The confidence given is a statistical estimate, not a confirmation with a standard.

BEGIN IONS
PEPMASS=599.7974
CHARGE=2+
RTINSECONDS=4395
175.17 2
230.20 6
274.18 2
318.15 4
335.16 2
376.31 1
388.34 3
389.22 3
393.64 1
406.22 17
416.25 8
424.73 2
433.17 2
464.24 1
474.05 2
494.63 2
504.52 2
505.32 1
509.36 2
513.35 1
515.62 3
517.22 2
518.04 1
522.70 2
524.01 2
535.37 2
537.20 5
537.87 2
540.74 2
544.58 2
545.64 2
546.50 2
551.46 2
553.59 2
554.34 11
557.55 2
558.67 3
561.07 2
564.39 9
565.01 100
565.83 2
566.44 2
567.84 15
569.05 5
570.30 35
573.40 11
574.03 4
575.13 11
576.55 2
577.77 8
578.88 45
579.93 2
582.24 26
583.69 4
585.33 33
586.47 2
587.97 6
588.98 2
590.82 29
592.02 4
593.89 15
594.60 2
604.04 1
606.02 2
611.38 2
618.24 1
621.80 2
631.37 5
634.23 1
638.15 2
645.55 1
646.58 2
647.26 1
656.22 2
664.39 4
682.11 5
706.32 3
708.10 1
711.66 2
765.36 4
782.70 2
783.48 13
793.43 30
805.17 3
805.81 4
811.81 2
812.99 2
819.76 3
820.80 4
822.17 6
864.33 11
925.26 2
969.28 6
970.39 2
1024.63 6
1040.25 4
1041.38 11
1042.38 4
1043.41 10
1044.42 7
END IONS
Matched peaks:
406.22	y3
783.48	y6
416.25	b1
793.43	b4
864.33	b5
1024.63	b6
318.15	y2-17
590.82	precursor-18^2
Best match: (+229.16)-WTFEAC(+57.02)R
Reliability: 98%
Formula: C51[13C]4H80N13[15N]O14S
Intensity explained: 18%
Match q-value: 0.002
Protein match: Neuronal pentraxin-1 (Nptx1, Q62443)
Residues: 423-429
Order not shown by the fragments: T2-E4

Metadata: Material from Mus musculus was analysed. Digestion: trypsin. The fragmentation method was CID. Fragments were measured at unit resolution, so match them within 0.5 m/z.